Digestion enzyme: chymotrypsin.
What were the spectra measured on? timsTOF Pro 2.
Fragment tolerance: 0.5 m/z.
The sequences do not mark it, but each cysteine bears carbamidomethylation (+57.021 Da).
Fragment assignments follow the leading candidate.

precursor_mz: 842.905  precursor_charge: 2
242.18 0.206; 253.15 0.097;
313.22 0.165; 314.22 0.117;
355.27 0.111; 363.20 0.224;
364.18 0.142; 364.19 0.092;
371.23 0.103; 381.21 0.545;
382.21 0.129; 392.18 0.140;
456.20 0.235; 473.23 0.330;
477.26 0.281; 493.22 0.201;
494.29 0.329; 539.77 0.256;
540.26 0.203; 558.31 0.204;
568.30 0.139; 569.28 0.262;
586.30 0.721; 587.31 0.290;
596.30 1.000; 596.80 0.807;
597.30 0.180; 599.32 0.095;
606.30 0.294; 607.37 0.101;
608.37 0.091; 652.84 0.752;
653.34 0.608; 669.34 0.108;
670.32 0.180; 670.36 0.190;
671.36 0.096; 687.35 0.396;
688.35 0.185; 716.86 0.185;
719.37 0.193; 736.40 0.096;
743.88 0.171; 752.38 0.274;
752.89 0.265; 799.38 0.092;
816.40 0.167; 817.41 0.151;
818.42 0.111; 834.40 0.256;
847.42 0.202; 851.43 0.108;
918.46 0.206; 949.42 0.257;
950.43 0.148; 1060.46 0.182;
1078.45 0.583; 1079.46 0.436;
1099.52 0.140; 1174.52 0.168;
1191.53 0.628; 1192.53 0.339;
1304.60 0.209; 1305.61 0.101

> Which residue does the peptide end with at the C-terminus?
Tyrosine [Y].

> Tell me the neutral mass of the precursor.
M = (m/z − 1.00728) × 2 = 1683.795 Da.

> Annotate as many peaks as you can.
y2 +AY = 253.15, y3 +Q = 381.21, y4 +L = 494.29, y5 +I = 607.37, y6 +E = 736.40, y7 +D = 851.43, y9 +TF = 1099.52, b4 = 473.23, b5 +I = 586.30, b6 +T = 687.35, b8 +FD = 949.42, b9 +E = 1078.45, b10 +I = 1191.53, b11 +L = 1304.60, y3-H2O = 363.20, y4-NH3 = 477.26, y6-NH3 = 719.37, b4-NH3 = 456.20, b5-H2O = 568.30, b5-NH3 = 569.28, b6-H2O = 669.34, b6-NH3 = 670.36, b7-H2O = 816.40, b9-H2O = 1060.46, b10-NH3 = 1174.52, a5 = 558.31, y3 isotope = 382.21, b5 isotope = 587.31, b6-NH3 isotope = 671.36, b6 isotope = 688.35, b8 isotope = 950.43, b9 isotope = 1079.46, b10 isotope = 1192.53, b11 isotope = 1305.61

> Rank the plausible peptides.
QSQEITFDEILQAY
Reliability: confident
Alternative assignments: none

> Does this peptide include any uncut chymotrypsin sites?
Total missed: 2 (after F7 and L11).

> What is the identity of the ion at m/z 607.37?
The m/z 607.37 peak is y5, meaning the last 5 residues (ILQAY), charge 1+.